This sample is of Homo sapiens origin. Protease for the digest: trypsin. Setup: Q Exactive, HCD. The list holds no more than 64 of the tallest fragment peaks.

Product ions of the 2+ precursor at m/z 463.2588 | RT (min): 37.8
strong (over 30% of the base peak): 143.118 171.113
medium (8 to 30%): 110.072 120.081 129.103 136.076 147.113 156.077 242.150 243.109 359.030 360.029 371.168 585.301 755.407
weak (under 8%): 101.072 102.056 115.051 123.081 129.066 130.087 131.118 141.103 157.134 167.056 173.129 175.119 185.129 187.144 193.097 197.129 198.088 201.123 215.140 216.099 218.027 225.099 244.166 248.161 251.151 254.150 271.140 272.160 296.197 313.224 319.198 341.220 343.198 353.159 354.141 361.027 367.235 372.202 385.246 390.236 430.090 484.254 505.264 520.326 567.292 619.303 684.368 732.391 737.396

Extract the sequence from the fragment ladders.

The neutral mass is 924.503 Da for the 2+ precursor at m/z 463.2588.

With water plus a proton (19.018) as the starting point, the y ladder from the C-terminus reads:
y1 156.077: +137.059 = H
y2 243.109: +87.032 = S
y3 371.168: +128.059 = Q
y4 484.254: +113.086 = L/I
y5 585.301: +101.047 = T
y6 684.368: +99.067 = V
y7 755.407: +71.039 = A
Step from the final y ion to the whole peptide (MH+): 170.10 = a gap that fits A + V, or G + L/I (order open)

Reading the b ions from the N-terminus, with a proton (1.007) as the start:
b2 171.113: +170.106 = a gap that fits A + V, or G + L/I (order open)
b3 242.150: +71.037 = A
b4 341.220: +99.070 = V

Putting the steps together: (170.106 Da)AVTLQSH. This is not a full sequence. L = Leu or Ile.

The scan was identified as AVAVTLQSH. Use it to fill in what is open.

Gap 170.106 -> AV (170.106)
The whole peptide comes to 924.503 Da, against 924.503 measured.

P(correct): 99%
Assigned peaks: immonium Q at 101.07 | immonium H at 110.07 | a2 at 143.12 | y1 at 156.08 | b2 at 171.11 | VT-28 internal at 173.13 | TL-28 internal at 187.14 | TL-18 internal at 197.13 | QS-18 internal at 198.09 | VT internal at 201.12 | TL internal at 215.14 | QS internal at 216.10 | y2-18 at 225.10 | b3 at 242.15 | y2 at 243.11 | AVT-18 internal at 254.15 | AVT internal at 272.16 | a4 at 313.22 | b4 at 341.22 | TLQ internal at 343.20 | y3-18 at 353.16 | y3-17 at 354.14 | y3 at 371.17 | AVTL internal at 385.25 | y4 at 484.25 | y5-18 at 567.29 | y5 at 585.30 | y6 at 684.37 | y7-18 at 737.40 | y7 at 755.41